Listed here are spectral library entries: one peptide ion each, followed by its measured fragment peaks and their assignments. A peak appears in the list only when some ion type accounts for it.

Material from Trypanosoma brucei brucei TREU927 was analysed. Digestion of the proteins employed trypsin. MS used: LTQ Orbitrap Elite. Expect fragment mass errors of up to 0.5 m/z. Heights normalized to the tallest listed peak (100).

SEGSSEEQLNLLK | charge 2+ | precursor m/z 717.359
217.1 17 b2
256.1 11 b3-H2O
260.2 10 y2
274.0 16 b3
361.2 18 b4
373.3 32 y3
470.4 12 y4-NH3
487.4 100 y4
488.5 12 y4 13C
559.3 18 b6-H2O
581.1 10 y10(2+)
600.5 97 y5
601.6 15 y5 13C
609.5 98 y11(2+)
688.3 15 b7-H2O
706.2 13 b7
708.2 55 parent-H2O(2+)
728.5 47 y6
816.4 15 b8-H2O
857.5 72 y7
858.6 39 y7 13C
929.5 29 b9-H2O
947.4 45 b9
948.5 11 b9 13C
986.7 50 y8
987.7 17 y8 13C
1061.5 17 b10
1073.6 79 y9
1074.7 29 y9 13C
1157.5 13 b11-NH3
1174.6 31 b11
1175.6 12 b11 13C
1217.7 74 y11
1218.7 41 y11 13C
1269.7 15 b12-H2O
1287.8 33 b12
1288.6 28 b12 13C
Conf.: confident

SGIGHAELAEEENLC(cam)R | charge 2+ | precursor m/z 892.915
335.2 8 y2
424.3 10 a5
434.3 8 b5-H2O
448.3 7 y3
452.2 20 b5
495.4 13 a6
505.4 12 b6-H2O
523.4 22 b6
562.4 23 y4
634.5 9 b7-H2O
652.3 32 b7
691.3 34 y5
736.0 46 y12(2+)
737.5 15 a8
764.6 55 y13(2+)
820.6 58 y6
821.5 16 y6 13C
836.5 31 b9
837.5 9 b9 13C
849.7 18 y15(2+)
883.8 34 parent-H2O(2+)
931.6 11 y7-H2O
949.5 51 y7
950.5 14 y7 13C
965.6 28 b10
966.7 10 b10 13C
1020.5 100 y8
1021.5 30 y8 13C
1133.6 52 y9
1134.6 23 y9 13C
1223.6 17 b12
1262.6 65 y10
1263.7 40 y10 13C
1333.7 74 y11
1334.7 37 y11 13C
1337.7 8 b13
1450.7 7 b14
Conf.: confident

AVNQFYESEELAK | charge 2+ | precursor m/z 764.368
285.2 6 b3
331.2 6 y3
413.3 7 b4
460.3 11 y4
532.3 6 a5
543.4 16 b5-NH3
560.3 29 b5
561.5 7 b5 13C
589.5 6 y5
676.4 26 y6
677.4 14 y6 13C
679.5 100 y11(2+)
706.5 10 b6-NH3
707.6 6 b6-NH3 13C
723.5 15 b6
805.5 42 y7
806.4 11 y7 13C
835.5 5 b7-NH3
852.5 10 b7
968.5 100 y8
969.6 54 y8 13C
1115.6 49 y9
1116.6 25 y9 13C
1243.7 12 y10
1244.8 9 y10 13C
1357.8 6 y11
1381.8 9 b12
1382.8 5 b12 13C
Conf.: confident